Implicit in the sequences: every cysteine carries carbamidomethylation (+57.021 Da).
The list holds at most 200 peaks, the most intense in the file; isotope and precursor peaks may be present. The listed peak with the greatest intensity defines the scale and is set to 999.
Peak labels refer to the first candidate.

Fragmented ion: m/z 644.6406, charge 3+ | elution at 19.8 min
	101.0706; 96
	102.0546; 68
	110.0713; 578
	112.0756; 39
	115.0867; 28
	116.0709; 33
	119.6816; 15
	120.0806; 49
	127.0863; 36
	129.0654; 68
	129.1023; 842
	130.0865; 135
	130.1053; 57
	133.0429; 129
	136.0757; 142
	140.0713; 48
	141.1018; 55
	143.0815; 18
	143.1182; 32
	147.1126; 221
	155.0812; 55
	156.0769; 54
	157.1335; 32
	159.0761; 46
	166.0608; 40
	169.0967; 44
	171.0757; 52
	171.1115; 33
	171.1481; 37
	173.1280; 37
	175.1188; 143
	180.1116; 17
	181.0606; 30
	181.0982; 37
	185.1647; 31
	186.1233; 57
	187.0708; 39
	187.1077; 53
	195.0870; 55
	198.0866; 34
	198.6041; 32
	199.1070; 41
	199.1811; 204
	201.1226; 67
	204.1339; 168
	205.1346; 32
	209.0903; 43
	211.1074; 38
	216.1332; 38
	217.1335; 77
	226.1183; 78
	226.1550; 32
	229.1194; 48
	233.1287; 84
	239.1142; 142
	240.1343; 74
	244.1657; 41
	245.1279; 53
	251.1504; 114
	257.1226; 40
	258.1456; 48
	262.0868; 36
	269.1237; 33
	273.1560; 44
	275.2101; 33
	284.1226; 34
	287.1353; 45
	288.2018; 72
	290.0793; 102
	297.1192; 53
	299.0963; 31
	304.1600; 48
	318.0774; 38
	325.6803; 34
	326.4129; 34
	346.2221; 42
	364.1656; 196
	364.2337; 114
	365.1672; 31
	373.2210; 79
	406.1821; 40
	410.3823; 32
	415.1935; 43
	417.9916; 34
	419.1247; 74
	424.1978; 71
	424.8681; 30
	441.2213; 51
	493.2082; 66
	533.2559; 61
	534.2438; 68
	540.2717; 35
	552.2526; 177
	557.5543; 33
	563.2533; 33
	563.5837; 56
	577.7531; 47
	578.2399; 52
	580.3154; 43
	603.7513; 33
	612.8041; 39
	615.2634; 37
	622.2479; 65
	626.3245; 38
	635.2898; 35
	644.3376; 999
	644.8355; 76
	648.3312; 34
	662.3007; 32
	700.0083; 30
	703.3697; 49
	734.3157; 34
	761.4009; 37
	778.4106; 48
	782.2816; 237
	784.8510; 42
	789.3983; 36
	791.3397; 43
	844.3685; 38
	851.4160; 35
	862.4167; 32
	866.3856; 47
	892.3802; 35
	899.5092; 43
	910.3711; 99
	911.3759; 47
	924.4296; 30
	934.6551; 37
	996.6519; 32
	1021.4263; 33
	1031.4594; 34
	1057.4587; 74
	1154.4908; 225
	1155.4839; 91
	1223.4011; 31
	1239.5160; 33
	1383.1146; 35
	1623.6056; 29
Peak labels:
147.1126  y1 +K
204.1339  y2 +G
364.1656  y3 +C
493.2082  y4 +E
622.2479  y5 +E
782.2816  y6 +C
910.3711  y7 +K
1057.4587  y8 +F
1154.4908  y9 +P
577.7531  y9++
734.3157  y12++ +GQQ
784.8510  y13++ +T
364.2337  b3 +IIH
325.6803  b6++ +TGQ
778.4106  b7 +Q
129.1023  y1-H2O
130.0865  y1-NH3
186.1233  y2-H2O
187.1077  y2-NH3
892.3802  y7-H2O
844.3685  y14-H2O++
346.2221  b3-H2O
761.4009  b7-NH3
199.1811  a2
269.1237  internal-TGQ-H2O
287.1353  internal-TGQ
373.2210  internal-PFK
415.1935  internal-TGQQ
419.1247  internal-CEE
533.2559  internal-PFKC
791.3397  internal-PFKCEE
101.0706  Imm-Q
102.0546  Imm-E
110.0713  Imm-H
120.0806  Imm-F
133.0429  Imm-C(cam)
130.1053  y1-H2O isotope
365.1672  y3 isotope
911.3759  y7 isotope
Plausible peptides:
1) IIHTGQQPFKCEECGK (prob. 99%)
PTMs: only the fixed ones | Formula: C82H130N24O26S2 | Mass error: -1.5 ppm | Observed mass: 1930.900 Da

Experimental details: Experimental condition: run type: standard. These are HCD spectra. No biological sample was used; the peptides were synthesised.